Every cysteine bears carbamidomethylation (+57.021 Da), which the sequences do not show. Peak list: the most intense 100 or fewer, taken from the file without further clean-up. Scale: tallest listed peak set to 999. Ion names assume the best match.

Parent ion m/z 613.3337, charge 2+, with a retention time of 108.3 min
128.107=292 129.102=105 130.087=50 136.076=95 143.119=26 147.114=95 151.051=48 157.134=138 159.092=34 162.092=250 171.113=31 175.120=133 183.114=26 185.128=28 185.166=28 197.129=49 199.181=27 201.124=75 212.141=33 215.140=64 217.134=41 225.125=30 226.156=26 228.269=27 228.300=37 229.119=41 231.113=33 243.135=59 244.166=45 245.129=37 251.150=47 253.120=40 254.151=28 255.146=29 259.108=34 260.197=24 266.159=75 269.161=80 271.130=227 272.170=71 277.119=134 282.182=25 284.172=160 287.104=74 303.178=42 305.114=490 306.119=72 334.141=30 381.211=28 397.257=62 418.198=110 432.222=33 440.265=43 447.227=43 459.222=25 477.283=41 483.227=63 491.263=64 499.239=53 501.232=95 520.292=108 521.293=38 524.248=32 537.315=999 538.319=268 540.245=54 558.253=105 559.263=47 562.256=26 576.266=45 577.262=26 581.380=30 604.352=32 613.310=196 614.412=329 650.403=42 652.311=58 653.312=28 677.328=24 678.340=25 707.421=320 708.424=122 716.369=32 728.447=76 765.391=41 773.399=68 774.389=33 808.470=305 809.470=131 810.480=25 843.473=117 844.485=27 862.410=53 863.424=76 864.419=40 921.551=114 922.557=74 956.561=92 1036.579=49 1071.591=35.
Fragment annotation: int(GI-CO) 143.12 | a1 162.09 | int(GI) 171.11 | y1 175.12 | int(LT-H2O) 197.13 | int(DL-CO) 201.12 | int(LT) 215.14 | int(DL) 229.12 | y2-NH3 255.15 | y5(2+) 269.16 | y2 272.17 | a2 277.12 | b2-H2O 287.10 | b2 305.11 | b2+i 306.12 | b3 418.20 | y4 440.27 | b4-H2O 501.23 | y5-NH3 520.29 | y5-NH3+i 521.29 | y5 537.32 | y5+i 538.32 | b5-H2O 558.25 | b5 576.27 | y6 650.40 | y7 707.42 | y7+i 708.42 | y8 808.47 | y8+i 809.47 | y8+2i 810.48 | y9 921.55 | y9+i 922.56 | y10 1036.58
What it could be:
#1 (+42.01)-FDLTGIPPAPR, highly likely, 85%
Modified residues: acetylation on the N-terminus | Molecular formula: C57H88N14O16 | Monoisotopic mass: 1224.6503 Da | Precursor mass error: +2.1 ppm | Share of listed intensity explained: 53% | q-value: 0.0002

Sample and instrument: The sample comes from Bombyx mori. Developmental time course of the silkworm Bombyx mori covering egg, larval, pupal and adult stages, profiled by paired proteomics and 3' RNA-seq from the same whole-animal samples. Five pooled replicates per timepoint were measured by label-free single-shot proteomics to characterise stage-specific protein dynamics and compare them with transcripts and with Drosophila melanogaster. Sample conditions: material: whole animal; time: pupa, day 3 post-pupation; stage: pupa. Peptides were produced with trypsin as the protease. Note that the data were acquired on Orbitrap Exploris 480 with HCD fragmentation.